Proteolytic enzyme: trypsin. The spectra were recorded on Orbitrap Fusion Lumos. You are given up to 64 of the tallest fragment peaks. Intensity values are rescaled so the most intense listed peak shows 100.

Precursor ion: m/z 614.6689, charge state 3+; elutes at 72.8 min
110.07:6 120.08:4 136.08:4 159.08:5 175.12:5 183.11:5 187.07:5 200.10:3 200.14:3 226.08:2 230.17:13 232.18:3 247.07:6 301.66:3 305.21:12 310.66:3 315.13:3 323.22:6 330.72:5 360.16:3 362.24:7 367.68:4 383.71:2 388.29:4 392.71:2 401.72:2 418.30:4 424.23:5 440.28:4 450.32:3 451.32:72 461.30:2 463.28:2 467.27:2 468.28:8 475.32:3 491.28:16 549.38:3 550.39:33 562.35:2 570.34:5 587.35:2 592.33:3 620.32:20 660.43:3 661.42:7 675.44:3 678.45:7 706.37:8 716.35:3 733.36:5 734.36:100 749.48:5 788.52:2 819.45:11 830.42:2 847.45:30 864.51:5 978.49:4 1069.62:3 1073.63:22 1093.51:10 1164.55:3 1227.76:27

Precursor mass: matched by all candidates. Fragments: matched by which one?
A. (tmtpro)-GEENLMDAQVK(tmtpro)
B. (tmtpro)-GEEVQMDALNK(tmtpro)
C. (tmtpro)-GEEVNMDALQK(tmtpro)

The answer is A, (tmtpro)-GEENLMDAQVK(tmtpro). b and y ions that find a matching peak: 13 for A, 11 for B and 4 for C.

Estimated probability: 99%
Identified fragments: 159.08 [DA-28 internal], 187.07 [DA internal], 200.10 [AQ internal], 247.07 [MD internal], 305.21 [intact tag], 315.13 [DAQ internal], 360.16 [LMD internal], 362.24 [b1], 451.32 [y1], 463.28 [a2], 491.28 [b2], 550.39 [y2], 592.33 [a3], 620.32 [b3], 661.42 [y3-17], 678.45 [y3], 706.37 [a4], 716.35 [b4-18], 734.36 [b4], 749.48 [y4], 819.45 [a5], 830.42 [b5-17], 847.45 [b5], 864.51 [y5], 978.49 [b6], 1093.51 [b7], 1164.55 [b8]